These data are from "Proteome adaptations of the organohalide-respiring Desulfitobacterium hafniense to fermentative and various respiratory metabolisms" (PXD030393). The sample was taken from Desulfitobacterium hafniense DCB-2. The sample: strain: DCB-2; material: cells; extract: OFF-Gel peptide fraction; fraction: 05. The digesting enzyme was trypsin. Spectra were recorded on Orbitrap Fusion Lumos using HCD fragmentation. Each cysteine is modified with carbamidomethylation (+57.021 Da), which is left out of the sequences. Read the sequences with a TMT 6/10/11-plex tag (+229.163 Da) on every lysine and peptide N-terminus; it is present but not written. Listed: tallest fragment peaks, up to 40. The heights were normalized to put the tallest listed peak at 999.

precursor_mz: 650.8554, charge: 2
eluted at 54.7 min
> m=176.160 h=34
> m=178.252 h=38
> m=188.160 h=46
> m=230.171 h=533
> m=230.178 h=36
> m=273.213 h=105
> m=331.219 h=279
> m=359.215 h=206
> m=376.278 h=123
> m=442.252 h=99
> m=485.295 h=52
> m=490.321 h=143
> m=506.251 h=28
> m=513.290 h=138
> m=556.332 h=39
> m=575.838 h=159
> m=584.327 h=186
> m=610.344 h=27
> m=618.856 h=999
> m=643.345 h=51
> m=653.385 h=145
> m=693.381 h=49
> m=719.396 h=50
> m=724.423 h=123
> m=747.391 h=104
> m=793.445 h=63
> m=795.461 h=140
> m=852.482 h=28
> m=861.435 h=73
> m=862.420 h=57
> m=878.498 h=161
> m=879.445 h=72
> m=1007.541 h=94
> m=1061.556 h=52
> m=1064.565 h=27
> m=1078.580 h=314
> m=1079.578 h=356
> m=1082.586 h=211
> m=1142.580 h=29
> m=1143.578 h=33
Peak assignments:
376.278  y1+ +K
490.321  y2+ +N
653.385  y3+ +Y
724.423  y4+ +A
795.461  y5+ +A
359.215  b1+ +E
506.251  b2+ +M[Oxidation]
878.498  y6-CH4SO+
442.252  b2-CH4SO+
513.290  b3-CH4SO+
584.327  b4-CH4SO+
747.391  b5-CH4SO+
861.435  b6-CH4SO+
331.219  a1+
618.856  parent-CH4SO++
230.171  whole tag
Suggested sequence: EM[Oxidation]AAYNK
Match confidence: near certain
Calculated monoisotopic mass: 1299.6899 Da
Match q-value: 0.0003
Organism: Desulfitobacterium hafniense
Neutral mass: 1299.696 Da
Residues whose order the peaks leave open: none